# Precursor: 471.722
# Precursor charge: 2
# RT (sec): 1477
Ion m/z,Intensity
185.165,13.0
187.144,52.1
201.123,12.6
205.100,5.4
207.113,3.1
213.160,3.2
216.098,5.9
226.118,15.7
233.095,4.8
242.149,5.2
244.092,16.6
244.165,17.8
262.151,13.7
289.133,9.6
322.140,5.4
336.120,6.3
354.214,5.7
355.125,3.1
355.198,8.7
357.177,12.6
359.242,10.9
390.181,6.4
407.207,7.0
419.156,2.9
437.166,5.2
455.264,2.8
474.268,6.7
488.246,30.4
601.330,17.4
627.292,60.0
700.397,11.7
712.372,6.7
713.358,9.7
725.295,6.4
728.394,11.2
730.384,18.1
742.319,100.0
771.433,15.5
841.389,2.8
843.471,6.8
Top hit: TVDGYTMR [99%]
Chemical formula: C39H63N11O14S
Theoretical neutral mass: 941.4277 Da
Bonds covered: 4 of 7
Protein: Small ribosomal subunit protein eS1 (LmxM_34_0400a_1, E8NHI0)
Protein's organism: Leishmania mexicana
Precursor neutral mass: 941.429 Da
Residues the ladder does not order: G4-Y5, T6-R8
Peaks accounted for:
201.123 b2
289.133 y2-NH3
322.140 int(GYT)
336.120 int(DGY)
390.181 y3-NH3
407.207 y3
437.166 int(DGYT)
627.292 y5
725.295 y6-NH3
742.319 y6
841.389 y7
Another precursor seems to contribute: VLQQDALR, charge 2, m/z 471.77; its peaks: b2 213.160, y3 359.242, y4 474.268, y6 730.384, y7 843.471

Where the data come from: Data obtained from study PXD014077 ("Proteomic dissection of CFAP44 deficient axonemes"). The sample comes from Leishmania mexicana MHOM/GT/2001/U1103. The sample: strain: MHOM/GT/2001/U1103 Cas9 T7; material: flagellar skeletons (axonemes) of promastigotes; genotype: parental (Cas9 T7); extract: detergent- and salt-insoluble flagellar skeleton fraction. Digestion: trypsin. Fragmentation: HCD; instrument: Q Exactive.